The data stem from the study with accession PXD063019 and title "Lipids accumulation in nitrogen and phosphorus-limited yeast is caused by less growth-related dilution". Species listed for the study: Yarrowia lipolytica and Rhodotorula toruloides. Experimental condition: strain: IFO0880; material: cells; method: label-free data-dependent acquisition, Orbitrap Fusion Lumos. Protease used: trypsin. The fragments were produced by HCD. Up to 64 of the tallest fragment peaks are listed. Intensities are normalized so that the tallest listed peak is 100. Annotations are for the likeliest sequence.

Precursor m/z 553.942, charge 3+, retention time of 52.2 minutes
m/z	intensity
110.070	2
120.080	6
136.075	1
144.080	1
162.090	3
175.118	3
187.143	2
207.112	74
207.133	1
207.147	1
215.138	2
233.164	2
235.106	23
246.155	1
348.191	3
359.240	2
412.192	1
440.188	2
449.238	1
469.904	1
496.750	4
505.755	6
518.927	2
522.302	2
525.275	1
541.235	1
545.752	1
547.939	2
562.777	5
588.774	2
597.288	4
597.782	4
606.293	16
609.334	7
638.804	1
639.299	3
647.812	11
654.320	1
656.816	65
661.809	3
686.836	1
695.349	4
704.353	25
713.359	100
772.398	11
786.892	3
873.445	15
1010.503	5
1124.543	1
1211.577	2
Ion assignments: 175.118 -> y1, 246.155 -> y2, 359.240 -> y3, 522.302 -> y4, 609.334 -> y5, 772.398 -> y6, 873.445 -> y7, 1010.503 -> y8, 505.755 -> y8++, 1124.543 -> y9, 562.777 -> y9++, 1211.577 -> y10, 606.293 -> y10++, 656.816 -> y11++, 713.359 -> y12++, 786.892 -> y13++, 235.106 -> b2, 348.191 -> b3, 449.238 -> b4, 496.750 -> y8-H2O++, 597.288 -> y10-H2O++, 597.782 -> y10-NH3++, 647.812 -> y11-H2O++, 704.353 -> y12-H2O++, 207.112 -> a2, 547.939 -> parent-H2O+++, 187.143 -> internal LT-CO, 215.138 -> internal LT, 440.188 -> internal TSNH, 110.070 -> imm(H), 120.080 -> imm(F), 136.075 -> imm(Y)
Putative peptide: SFLTSNHTYSYLAR 0.99
PTMs: none | Share of listed intensity explained: 93% | Bonds covered: 13 of 13 | Measured neutral mass: 1658.804 Da